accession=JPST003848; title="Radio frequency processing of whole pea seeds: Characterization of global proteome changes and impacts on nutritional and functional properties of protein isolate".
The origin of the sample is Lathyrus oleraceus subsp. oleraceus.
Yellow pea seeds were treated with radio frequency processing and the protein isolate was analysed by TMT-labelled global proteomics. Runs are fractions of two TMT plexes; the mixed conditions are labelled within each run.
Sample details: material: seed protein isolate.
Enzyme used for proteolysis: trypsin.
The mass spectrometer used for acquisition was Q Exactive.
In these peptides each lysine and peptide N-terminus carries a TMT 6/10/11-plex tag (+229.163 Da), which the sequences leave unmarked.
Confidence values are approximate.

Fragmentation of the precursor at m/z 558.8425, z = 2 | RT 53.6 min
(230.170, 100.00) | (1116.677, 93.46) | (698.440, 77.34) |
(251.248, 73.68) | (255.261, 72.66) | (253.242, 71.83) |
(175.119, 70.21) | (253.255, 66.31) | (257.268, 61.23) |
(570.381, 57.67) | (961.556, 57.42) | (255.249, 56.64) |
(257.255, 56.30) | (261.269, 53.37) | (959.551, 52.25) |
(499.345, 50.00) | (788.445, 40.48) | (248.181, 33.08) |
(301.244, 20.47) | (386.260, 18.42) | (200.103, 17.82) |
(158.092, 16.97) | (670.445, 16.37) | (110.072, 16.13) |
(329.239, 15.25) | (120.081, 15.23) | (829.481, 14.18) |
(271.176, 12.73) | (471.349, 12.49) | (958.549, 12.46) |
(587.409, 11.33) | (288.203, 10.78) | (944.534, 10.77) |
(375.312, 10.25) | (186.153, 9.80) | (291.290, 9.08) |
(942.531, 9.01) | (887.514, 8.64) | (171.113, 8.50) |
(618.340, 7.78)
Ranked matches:
* VGLAQMLR 99%
PTMs: only the fixed ones
Formula: C46[13C]4H90N13[15N]O12S
Monoisotopic mass: 1115.6688 Da
Error: +1.5 ppm
Backbone bonds with an ion: 7 of 7
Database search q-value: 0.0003
Observed mass: 1115.670 Da
Fragment matches:
(230.170, 100.00) tag ion | (1116.677, 93.46) prec+ | (698.440, 77.34) b(5)+ |
(251.248, 73.68) ? | (255.261, 72.66) ? | (253.242, 71.83) ? |
(175.119, 70.21) y(1)+ | (253.255, 66.31) ? | (257.268, 61.23) ? |
(570.381, 57.67) b(4)+ | (961.556, 57.42) ? | (255.249, 56.64) ? |
(257.255, 56.30) ? | (261.269, 53.37) ? | (959.551, 52.25) ? |
(499.345, 50.00) b(3)+ | (788.445, 40.48) y(7)+ | (248.181, 33.08) ? |
(301.244, 20.47) a(1)+ | (386.260, 18.42) b(2)+ | (200.103, 17.82) ? |
(158.092, 16.97) y(1)-NH3+ | (670.445, 16.37) a(5)+ | (110.072, 16.13) ? |
(329.239, 15.25) b(1)+ | (120.081, 15.23) ? | (829.481, 14.18) b(6)+ |
(271.176, 12.73) y(2)-NH3+ | (471.349, 12.49) a(3)+ | (958.549, 12.46) ? |
(587.409, 11.33) ? | (288.203, 10.78) y(2)+ | (944.534, 10.77) ? |
(375.312, 10.25) ? | (186.153, 9.80) ? | (291.290, 9.08) ? |
(942.531, 9.01) ? | (887.514, 8.64) ? | (171.113, 8.50) ? |
(618.340, 7.78) y(5)+